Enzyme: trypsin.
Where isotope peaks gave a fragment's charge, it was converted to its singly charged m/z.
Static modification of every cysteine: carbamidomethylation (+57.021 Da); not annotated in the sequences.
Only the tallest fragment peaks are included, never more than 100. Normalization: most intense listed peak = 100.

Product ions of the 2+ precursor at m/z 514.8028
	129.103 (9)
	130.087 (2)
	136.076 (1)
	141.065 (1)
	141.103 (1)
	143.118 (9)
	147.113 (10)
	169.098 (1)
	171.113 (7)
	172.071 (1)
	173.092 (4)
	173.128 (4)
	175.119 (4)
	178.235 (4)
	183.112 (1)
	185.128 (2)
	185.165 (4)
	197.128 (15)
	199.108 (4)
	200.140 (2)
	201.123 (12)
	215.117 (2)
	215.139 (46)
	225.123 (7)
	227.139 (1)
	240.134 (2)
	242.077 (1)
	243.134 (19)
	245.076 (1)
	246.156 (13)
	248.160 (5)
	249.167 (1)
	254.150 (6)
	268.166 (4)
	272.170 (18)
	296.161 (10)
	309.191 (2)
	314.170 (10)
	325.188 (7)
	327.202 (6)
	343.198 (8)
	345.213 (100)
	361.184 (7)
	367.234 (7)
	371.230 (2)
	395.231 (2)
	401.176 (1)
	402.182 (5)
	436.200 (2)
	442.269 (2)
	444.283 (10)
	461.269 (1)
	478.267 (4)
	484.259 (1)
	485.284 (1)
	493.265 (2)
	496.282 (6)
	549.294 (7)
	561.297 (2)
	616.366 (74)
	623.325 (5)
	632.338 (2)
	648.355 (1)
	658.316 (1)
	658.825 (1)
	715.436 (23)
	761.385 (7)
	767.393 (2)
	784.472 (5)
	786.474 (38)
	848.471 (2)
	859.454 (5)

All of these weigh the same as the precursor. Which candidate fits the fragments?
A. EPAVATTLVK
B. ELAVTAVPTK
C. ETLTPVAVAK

Which one? B, ELAVTAVPTK. Matched b and y ions by option: 1 for A, 9 for B and 1 for C.

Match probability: 0.99
Matched peaks: 147.113 (y1 +K), 248.160 (y2 +T), 345.213 (y3 +P), 444.283 (y4 +V), 616.366 (y6 +TA), 715.436 (y7 +V), 786.474 (y8 +A), 243.134 (b2 +EL), 314.170 (b3 +A), 129.103 (y1-H2O), 130.087 (y1-NH3), 327.202 (y3-H2O), 225.123 (b2-H2O), 296.161 (b3-H2O), 395.231 (b4-H2O), 496.282 (b5-H2O), 215.139 (a2), 143.118 (internal-AV-CO), 171.113 (internal-AV), 173.092 (internal-TA), 173.128 (internal-VT-CO), 183.112 (internal-VT-H2O), 185.128 (internal-LA), 197.128 (internal-VP), 199.108 (internal-PT), 201.123 (internal-VT), 268.166 (internal-AVP), 343.198 (internal-AVTA), 371.230 (internal-VTAV)